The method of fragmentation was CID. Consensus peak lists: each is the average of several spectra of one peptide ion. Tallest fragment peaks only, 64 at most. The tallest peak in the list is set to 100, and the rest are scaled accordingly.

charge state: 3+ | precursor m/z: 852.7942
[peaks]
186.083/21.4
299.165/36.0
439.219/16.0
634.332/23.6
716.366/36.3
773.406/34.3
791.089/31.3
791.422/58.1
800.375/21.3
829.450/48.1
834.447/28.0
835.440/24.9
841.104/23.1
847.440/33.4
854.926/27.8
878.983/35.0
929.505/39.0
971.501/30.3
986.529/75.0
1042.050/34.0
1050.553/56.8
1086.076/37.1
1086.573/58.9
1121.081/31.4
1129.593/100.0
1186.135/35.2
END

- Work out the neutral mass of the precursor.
  Take the m/z, subtract 1.00728, multiply what remains by 3, and you get 2555.361 Da.

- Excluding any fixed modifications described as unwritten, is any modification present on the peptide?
  The answer is no.

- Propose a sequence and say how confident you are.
  GQLSAQNTVILFEALHTVAAHAHK (confident, 99%)

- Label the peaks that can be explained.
    634.332 y6
  834.447 y8
  971.501 y9
  716.366 y13(2+)
  829.450 y15(2+)
  878.983 y16(2+)
  929.505 y17(2+)
  986.529 y18(2+)
  1050.553 y19(2+)
  1086.076 y20(2+)
  1129.593 y21(2+)
  1186.135 y22(2+)
  791.089 y22(3+)
  186.083 b2
  299.165 b3
  800.375 b8
  1042.050 y19-NH3(2+)
  1121.081 y21-NH3(2+)
  439.219 b5-H2O
  791.422 y22(3+) iso1
  835.440 y8 iso1
  1086.573 y20(2+) iso1